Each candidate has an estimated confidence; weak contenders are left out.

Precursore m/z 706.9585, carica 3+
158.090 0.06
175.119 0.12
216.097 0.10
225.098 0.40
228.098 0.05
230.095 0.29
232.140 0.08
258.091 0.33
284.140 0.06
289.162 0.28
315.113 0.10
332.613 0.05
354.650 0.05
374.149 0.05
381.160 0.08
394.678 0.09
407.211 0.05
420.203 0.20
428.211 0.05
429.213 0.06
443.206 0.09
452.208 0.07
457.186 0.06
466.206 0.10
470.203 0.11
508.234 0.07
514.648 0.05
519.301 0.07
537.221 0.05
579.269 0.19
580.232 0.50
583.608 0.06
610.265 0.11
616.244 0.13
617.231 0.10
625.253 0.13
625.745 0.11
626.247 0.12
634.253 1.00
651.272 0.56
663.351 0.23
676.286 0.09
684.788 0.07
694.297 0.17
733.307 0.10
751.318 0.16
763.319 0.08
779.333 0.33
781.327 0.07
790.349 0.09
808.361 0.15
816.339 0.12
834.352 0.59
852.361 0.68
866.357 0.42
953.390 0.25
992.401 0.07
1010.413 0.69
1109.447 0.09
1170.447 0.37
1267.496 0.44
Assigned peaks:
y1-NH3	158.090
y1	175.119
int SQ	216.097
b2	225.098
int PC[Carbamidomethyl]-CO	230.095
y2	232.140
int PC[Carbamidomethyl]	258.091
int PW	284.140
y3	289.162
int PC[Carbamidomethyl]G	315.113
y4	420.203
b9-H2O²⁺	466.206
int PWAD	470.203
b4	508.234
b5	579.269
y5	580.232
int PC[Carbamidomethyl]GSSQ	617.231
y12-H2O²⁺	625.253
y12-NH3²⁺	625.745
y12-NH3²⁺ 13C	626.247
y12²⁺	634.253
y6	651.272
b6-H2O	676.286
b6	694.297
b7-H2O	733.307
b7	751.318
y7	779.333
b8-H2O	834.352
b8	852.361
y8	866.357
y9	953.390
y10-H2O	992.401
y10	1010.413
b10	1109.447
y11	1170.447
y12	1267.496
Possible sequences:
* HSPWADGTPC[Carbamidomethyl]GSSQAC[Carbamidomethyl]MGGR (confident)
Mods: carbamidomethylation on C10 and carbamidomethylation on C16
Formula: C84H127N29O30S3
Calculated monoisotopic mass: 2117.8466 Da
Backbone bonds with an ion: 17 of 19
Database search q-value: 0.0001
Measured neutral mass: 2117.854 Da
Order not fixed by the main ion series: H1-S2, P3-W4

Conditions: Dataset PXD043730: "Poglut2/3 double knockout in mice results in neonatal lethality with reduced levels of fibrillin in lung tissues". Species: Mus musculus. Proteolytic enzyme: trypsin. Spectra were recorded on Q Exactive using HCD fragmentation.